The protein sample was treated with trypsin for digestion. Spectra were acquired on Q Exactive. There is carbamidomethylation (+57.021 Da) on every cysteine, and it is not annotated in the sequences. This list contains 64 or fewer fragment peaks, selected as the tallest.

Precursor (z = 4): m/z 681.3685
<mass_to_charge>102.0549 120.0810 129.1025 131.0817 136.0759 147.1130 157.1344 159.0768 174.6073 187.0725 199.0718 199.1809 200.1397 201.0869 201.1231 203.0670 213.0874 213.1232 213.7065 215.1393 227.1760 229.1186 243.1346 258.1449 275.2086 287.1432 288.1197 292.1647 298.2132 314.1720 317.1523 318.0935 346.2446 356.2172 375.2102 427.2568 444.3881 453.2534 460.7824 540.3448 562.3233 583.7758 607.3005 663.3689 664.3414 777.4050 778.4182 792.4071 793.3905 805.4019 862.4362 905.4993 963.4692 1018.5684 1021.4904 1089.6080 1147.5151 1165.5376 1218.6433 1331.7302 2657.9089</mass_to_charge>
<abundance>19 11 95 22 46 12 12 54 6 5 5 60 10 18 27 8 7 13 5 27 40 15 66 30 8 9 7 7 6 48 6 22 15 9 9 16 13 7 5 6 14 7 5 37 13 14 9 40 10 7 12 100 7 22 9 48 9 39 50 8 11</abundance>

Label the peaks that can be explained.
y1 = 147.11, y2 = 275.21, y3 = 346.24, y5 = 562.32, y6 = 663.37, y7 = 792.41, y8 = 905.50, y8^2+ = 453.25, y9 = 1018.57, y10 = 1089.61, y11 = 1218.64, y12 = 1331.73, b2 = 159.08, b3 = 258.14, b6 = 664.34, b7 = 777.41, b9 = 963.47, b11 = 1165.54, y1-H2O = 129.10, b11-H2O = 1147.52, a2 = 131.08, int. AD = 187.07, int. LI-CO = 199.18, int. AK = 200.14, int. EA = 201.09, int. DL-CO = 201.12, int. DS = 203.07, int. IE-CO = 215.14, int. LI = 227.18, int. DL = 229.12, int. IE = 243.13, int. SEA = 288.12, int. YK = 292.16, int. AIL = 298.21, int. IEA = 314.17, int. DSD = 318.09, int. IIE = 356.22, int. IIEA = 427.26, immonium E = 102.05, immonium Y = 136.08

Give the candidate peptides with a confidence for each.
TGVYKDLADSDLIIEAILETSEAKK (very high)